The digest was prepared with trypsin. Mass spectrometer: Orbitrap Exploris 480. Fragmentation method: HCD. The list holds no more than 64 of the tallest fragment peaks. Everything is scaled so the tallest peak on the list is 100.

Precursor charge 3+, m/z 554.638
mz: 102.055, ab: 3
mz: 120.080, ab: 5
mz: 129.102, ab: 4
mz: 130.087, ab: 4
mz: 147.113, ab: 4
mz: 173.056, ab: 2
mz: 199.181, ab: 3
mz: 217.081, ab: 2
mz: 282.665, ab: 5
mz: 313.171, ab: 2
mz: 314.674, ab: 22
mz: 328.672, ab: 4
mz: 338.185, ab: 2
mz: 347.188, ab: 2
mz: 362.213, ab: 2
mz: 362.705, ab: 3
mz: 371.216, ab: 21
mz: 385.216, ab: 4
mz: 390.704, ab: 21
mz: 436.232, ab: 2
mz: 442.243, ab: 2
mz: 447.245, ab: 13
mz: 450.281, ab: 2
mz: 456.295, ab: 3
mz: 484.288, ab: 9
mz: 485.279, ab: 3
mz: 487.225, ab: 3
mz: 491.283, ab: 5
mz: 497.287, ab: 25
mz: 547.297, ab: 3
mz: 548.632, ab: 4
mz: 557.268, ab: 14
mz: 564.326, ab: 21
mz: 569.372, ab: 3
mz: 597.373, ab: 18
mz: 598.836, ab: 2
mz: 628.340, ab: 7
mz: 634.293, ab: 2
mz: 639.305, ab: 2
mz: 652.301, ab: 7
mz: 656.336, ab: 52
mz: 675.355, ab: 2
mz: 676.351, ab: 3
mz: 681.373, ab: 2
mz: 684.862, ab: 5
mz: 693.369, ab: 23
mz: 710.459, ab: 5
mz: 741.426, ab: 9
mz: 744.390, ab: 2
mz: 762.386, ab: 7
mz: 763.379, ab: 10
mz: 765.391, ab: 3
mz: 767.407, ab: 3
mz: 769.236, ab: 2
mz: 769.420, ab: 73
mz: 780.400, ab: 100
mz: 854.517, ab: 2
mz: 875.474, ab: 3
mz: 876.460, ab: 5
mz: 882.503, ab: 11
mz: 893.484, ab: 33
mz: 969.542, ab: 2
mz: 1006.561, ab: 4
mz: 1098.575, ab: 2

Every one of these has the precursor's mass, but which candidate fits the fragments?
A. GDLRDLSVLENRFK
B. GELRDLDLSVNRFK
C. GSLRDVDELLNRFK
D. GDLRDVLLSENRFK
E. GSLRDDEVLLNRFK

The answer is D.

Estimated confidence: high
Fragment annotation:
* 102.055 = immonium E
* 120.080 = immonium F
* 129.102 = y1-H2O
* 130.087 = y1-NH3
* 147.113 = y1
* 173.056 = b2
* 217.081 = internal SE
* 282.665 = y4^2+
* 328.672 = b6^2+
* 338.185 = y5-H2O^2+
* 347.188 = y5^2+
* 385.216 = b7^2+
* 390.704 = y6^2+
* 442.243 = b4
* 447.245 = y7^2+
* 450.281 = y3
* 484.288 = internal LRDV
* 487.225 = internal SENR
* 497.287 = y12^3+
* 547.297 = y4-NH3
* 548.632 = p-H2O^3+
* 557.268 = b5
* 564.326 = y4
* 628.340 = a6
* 639.305 = b6-NH3
* 656.336 = b6
* 675.355 = y5-H2O
* 684.862 = b12^2+
* 693.369 = y5
* 741.426 = a7
* 762.386 = y6-H2O
* 763.379 = y6-NH3
* 769.420 = b7
* 780.400 = y6
* 875.474 = y7-H2O
* 876.460 = y7-NH3
* 882.503 = b8
* 893.484 = y7
* 969.542 = b9
* 1006.561 = y8
* 1098.575 = b10